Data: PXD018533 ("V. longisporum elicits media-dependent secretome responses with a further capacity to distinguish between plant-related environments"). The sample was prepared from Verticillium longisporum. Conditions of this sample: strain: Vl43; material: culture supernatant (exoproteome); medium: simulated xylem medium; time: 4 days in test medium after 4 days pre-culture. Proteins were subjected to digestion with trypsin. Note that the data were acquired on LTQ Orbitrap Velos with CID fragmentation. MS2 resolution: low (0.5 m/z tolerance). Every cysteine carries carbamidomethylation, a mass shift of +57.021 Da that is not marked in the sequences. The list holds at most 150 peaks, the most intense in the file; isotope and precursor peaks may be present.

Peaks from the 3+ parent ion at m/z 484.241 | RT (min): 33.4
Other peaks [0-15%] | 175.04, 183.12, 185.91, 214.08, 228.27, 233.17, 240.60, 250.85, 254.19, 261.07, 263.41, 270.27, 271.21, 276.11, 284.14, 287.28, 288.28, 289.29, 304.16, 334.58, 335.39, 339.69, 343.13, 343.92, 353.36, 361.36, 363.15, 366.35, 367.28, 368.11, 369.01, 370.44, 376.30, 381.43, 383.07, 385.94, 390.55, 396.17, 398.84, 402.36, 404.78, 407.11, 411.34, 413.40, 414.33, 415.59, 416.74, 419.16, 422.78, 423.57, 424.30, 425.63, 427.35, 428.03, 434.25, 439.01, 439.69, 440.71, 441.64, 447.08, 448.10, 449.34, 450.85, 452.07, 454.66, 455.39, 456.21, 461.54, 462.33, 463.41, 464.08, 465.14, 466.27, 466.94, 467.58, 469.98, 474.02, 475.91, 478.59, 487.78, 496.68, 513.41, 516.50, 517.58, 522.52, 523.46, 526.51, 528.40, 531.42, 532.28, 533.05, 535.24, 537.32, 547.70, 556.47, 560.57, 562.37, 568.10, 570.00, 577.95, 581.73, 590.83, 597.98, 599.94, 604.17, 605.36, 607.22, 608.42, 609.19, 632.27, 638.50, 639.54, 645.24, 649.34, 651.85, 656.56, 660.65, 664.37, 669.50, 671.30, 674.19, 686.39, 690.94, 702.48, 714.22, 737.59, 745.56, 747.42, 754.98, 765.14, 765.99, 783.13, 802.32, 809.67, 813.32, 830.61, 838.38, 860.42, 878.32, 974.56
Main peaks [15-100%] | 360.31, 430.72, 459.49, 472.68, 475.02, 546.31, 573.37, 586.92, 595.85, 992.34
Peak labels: 289.29 -> y2 +NR | 360.31 -> y3 +A | 459.49 -> y4 +V | 573.37 -> y5 +N | 287.28 -> y5^2 | 686.39 -> y6 +I | 343.92 -> y6^2 | 422.78 -> y8^2 +GT | 531.42 -> y10^2 +GC | 595.85 -> y11^2 +E | 261.07 -> b2 +IF | 607.22 -> b5 +EGC | 765.14 -> b7 +GT | 878.32 -> b8 +I | 439.69 -> b8^2 | 992.34 -> b9 +N | 496.68 -> b9^2 | 546.31 -> b10^2 +V | 586.92 -> y11-H2O^2 | 747.42 -> b7-H2O | 860.42 -> b8-H2O | 430.72 -> b8-H2O^2 | 537.32 -> b10-H2O^2 | 361.36 -> y3 isotope | 608.42 -> b5 isotope | 765.99 -> b7 isotope
Call: IFEGCGTINVANR [very high, 99%]
Modifications: only the fixed ones | Elemental formula: C61H99N19O20S | Calculated mass: 1449.7034 Da